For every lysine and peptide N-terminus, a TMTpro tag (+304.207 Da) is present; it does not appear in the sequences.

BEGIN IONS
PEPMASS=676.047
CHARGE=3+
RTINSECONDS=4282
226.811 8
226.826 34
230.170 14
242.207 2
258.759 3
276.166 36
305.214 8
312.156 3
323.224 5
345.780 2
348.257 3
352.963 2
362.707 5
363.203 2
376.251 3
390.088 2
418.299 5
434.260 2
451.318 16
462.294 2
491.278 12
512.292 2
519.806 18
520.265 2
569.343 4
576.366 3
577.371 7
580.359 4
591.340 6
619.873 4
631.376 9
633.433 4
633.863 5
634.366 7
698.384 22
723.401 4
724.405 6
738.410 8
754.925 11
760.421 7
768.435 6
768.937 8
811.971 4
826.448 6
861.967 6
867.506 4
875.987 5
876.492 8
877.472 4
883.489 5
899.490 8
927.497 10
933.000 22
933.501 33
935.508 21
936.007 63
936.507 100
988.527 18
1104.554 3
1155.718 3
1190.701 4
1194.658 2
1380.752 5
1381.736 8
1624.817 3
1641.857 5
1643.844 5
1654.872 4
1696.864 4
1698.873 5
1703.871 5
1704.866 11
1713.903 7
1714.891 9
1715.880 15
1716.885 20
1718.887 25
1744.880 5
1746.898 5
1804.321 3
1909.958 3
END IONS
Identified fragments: {"276.166": "y2", "631.376": "y5", "760.421": "y6", "988.527": "y8", "768.435": "y10++", "376.251": "b1", "491.278": "b2", "462.294": "b3++", "519.806": "b4++", "569.343": "b5++", "633.863": "b6++", "698.384": "b7++", "754.925": "b8++", "875.987": "b10++", "348.257": "a1", "305.214": "intact tag", "634.366": "b6++ 13C", "768.937": "y10++ 13C", "876.492": "b10++ 13C"}
Putative peptide: ADKDVEELLETR
Estimated confidence: 0.99
Not ruled out: n/a
Modifications: only the fixed ones
Formula: C75[13C]14H150N18[15N]4O30
Intensity explained: 24%
Backbone bonds with an ion: 9 of 11
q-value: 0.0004
Residues whose order the peaks leave open: L9-E10, T11-R12

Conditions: The digesting enzyme was trypsin. Data were collected on Orbitrap Fusion Lumos.